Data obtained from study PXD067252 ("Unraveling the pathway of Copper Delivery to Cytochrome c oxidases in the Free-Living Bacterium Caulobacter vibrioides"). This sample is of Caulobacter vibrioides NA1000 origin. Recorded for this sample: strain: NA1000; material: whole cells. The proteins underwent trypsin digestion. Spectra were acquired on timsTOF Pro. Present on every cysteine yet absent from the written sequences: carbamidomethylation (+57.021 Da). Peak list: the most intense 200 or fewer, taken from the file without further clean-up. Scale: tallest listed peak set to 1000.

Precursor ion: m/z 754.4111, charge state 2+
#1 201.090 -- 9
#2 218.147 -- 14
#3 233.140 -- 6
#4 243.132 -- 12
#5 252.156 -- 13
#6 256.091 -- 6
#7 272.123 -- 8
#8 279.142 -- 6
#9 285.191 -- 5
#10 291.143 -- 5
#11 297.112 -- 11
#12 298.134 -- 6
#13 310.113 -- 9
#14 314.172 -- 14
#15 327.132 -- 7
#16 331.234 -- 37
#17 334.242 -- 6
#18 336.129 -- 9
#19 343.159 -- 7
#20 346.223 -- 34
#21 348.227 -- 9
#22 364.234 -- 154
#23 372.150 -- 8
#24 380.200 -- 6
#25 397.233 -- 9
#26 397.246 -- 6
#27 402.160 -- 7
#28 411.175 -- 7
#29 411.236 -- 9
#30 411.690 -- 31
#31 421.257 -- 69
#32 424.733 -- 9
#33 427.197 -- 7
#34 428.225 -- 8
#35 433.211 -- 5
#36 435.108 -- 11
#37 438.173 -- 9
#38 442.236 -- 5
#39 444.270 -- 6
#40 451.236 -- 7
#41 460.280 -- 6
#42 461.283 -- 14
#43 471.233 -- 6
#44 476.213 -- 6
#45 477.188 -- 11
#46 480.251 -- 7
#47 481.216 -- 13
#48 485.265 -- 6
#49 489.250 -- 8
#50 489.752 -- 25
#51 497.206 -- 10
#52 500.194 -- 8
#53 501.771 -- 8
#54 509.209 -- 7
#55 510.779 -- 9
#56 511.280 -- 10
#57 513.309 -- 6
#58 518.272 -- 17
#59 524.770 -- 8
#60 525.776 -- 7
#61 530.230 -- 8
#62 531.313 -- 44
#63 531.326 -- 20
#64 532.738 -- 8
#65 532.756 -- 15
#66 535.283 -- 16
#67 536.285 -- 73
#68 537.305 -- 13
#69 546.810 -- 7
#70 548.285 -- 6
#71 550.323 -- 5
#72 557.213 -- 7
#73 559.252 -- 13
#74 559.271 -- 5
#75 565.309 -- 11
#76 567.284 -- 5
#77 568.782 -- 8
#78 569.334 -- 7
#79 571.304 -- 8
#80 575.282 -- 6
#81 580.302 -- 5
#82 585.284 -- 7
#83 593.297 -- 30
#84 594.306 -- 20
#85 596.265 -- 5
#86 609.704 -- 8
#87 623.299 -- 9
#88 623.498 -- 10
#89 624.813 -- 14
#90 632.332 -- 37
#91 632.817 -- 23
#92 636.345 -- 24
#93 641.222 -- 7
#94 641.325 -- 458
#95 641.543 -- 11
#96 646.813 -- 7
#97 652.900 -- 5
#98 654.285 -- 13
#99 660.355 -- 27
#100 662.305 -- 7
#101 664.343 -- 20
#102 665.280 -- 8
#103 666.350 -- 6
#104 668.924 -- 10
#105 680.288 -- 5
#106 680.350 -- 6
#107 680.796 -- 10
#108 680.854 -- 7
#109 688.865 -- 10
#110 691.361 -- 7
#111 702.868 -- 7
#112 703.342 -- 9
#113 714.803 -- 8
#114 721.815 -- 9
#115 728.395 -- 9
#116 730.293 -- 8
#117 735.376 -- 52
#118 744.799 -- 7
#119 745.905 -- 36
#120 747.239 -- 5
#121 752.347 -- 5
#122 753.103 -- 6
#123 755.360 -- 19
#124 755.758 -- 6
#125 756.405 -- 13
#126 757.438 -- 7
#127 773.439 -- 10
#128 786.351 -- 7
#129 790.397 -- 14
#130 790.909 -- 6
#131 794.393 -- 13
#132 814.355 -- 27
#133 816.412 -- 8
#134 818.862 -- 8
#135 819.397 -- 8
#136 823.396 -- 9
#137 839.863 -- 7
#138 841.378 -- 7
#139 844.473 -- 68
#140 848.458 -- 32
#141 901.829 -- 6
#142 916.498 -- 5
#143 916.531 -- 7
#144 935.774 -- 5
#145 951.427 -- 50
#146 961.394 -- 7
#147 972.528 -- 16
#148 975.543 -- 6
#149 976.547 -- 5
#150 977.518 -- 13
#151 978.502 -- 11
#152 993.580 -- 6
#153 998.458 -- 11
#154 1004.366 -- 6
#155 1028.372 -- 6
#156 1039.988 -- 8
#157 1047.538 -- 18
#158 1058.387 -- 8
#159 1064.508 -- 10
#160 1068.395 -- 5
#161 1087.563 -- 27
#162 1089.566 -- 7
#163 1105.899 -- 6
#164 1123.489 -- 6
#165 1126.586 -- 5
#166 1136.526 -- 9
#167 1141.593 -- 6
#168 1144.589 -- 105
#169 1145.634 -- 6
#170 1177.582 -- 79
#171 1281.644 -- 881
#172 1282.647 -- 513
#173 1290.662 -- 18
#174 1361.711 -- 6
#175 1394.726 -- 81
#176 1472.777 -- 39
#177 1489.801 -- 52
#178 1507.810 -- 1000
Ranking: {"LLHGDGAAIEAELAK": 0.99}
Formula: C66H110N18O22 | Mass error: +2.3 ppm | Matched intensity: 77% | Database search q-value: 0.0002 | Source protein: Phosphate acyltransferase (plsX, Q9A8I5) | Organism: Caulobacter vibrioides | Neutral mass: 1506.808 Da | Termini: one end was not made by the enzyme
Explained peaks:
ion	m/z
y2	218.147
y3	331.234
y4	460.280
y5	531.313
y6	660.355
y7	773.439
y8	844.473
y10	972.528
y11	1087.563
y12	1144.589
y13	1281.644
y13++	641.325
y14	1394.726
b3	364.234
b4	421.257
b5	536.285
b6	593.297
b7	664.343
b8	735.376
b9	848.458
b9++	424.733
b10	977.518
b10++	489.250
b11++	524.770
b12	1177.582
b13	1290.662
b14	1361.711
y5-H2O	513.309
y7-NH3	756.405
y11-H2O++	535.283
y12-H2O	1126.586
y13-H2O++	632.332
y13-NH3++	632.817
y14-H2O++	688.865
b3-H2O	346.223
b5-H2O	518.272
b6-H2O	575.282
b10-H2O++	480.251
a6	565.309
a7	636.345
p-NH3++	745.905
p	1507.810
int(IE)	243.132
int(HGD)	310.113
int(AIE)	314.172
b6 M+1	594.306
y13 M+1	1282.647